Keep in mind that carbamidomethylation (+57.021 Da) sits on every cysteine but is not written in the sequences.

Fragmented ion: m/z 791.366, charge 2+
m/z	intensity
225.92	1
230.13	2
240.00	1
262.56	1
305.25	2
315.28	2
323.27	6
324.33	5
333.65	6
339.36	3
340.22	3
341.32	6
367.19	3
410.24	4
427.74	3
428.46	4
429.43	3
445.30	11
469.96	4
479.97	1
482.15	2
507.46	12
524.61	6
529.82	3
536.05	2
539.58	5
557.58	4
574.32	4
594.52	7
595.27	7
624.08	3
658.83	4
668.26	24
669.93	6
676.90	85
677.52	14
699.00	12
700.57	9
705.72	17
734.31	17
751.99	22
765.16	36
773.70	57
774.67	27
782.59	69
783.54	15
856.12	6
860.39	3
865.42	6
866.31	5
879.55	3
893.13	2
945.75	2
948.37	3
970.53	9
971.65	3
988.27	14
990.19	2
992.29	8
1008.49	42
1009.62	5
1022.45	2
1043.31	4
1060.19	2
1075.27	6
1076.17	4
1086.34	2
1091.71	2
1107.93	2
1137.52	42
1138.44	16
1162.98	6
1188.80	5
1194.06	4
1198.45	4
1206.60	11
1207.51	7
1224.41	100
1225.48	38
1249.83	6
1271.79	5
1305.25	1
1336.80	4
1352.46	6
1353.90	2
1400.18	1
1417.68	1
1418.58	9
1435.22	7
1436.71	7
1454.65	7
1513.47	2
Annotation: {"507.46": "y5", "865.42": "y8", "1008.49": "y9", "1137.52": "y10", "1224.41": "y11", "676.90": "y12 2+", "734.31": "y13 2+", "230.13": "b2", "445.30": "b4", "574.32": "b5", "860.39": "b7", "988.27": "b8", "1075.27": "b9", "315.28": "y3-H2O", "1206.60": "y11-H2O", "341.32": "b3-NH3", "970.53": "b8-H2O", "1417.68": "b13-H2O", "1418.58": "b13-NH3", "782.59": "parent-H2O 2+", "971.65": "b8-H2O 13C", "1009.62": "y9 13C", "1076.17": "b9 13C", "1138.44": "y10 13C", "1225.48": "y11 13C"}
Sequences that fit:
- NDKSEE[+14.0157]E[+14.0157]QSSSSVK, 90%
Modified residues: methylation on E6 and methylation on E7
Calculated mass: 1580.7166 Da
Bond coverage: 9 of 13
Protein match: Heterogeneous nuclear ribonucleoproteins C1/C2 (HNRNPC, P07910)
Residues: 230-243
Order not shown by the fragments: S10-K14

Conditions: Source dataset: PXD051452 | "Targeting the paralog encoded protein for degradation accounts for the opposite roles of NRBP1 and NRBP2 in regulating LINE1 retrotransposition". Material from Homo sapiens was analysed. The sample: strain: MCF-7; material: cells; extract: immunoprecipitate, in-gel trypsin digest. The protease used was trypsin. MS2 resolution: low (0.5 m/z tolerance).